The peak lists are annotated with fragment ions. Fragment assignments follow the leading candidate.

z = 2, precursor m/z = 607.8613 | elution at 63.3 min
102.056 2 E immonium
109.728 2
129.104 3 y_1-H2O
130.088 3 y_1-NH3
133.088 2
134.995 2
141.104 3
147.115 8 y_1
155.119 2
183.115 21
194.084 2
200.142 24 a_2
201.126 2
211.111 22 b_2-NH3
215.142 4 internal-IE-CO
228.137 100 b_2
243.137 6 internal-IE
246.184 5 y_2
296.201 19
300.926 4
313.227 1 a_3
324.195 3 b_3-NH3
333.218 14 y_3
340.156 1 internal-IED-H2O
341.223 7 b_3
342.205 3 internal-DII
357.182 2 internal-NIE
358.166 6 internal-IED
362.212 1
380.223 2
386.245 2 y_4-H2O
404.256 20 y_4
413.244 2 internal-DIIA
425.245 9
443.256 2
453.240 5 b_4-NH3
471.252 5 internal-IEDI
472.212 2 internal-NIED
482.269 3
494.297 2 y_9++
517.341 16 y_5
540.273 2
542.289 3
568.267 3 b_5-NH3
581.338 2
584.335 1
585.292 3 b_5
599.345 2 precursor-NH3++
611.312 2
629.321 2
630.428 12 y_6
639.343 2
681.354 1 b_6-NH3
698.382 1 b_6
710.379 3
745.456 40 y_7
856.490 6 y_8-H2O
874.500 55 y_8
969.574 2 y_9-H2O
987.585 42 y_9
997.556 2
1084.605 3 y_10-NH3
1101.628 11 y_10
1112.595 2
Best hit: LNIEDIIASVK
Conf.: high
Modified residues: none
Formula: C54H95N13O18
Theoretical neutral mass: 1213.6918 Da
Mass error: +13.4 ppm
Share of listed intensity explained: 83%
Backbone bonds with an ion: 10 of 10
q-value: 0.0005
From protein: Large ribosomal subunit protein bL12 (rplL, A0A1D2L462)
Species: Brochothrix thermosphacta
Measured neutral mass: 1213.708 Da
Termini: one end was not made by the enzyme

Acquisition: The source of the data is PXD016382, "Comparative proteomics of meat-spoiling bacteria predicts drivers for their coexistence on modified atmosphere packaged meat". Cleavage enzyme: trypsin. The instrument in this experiment was Q Exactive HF-X; ions were fragmented by HCD.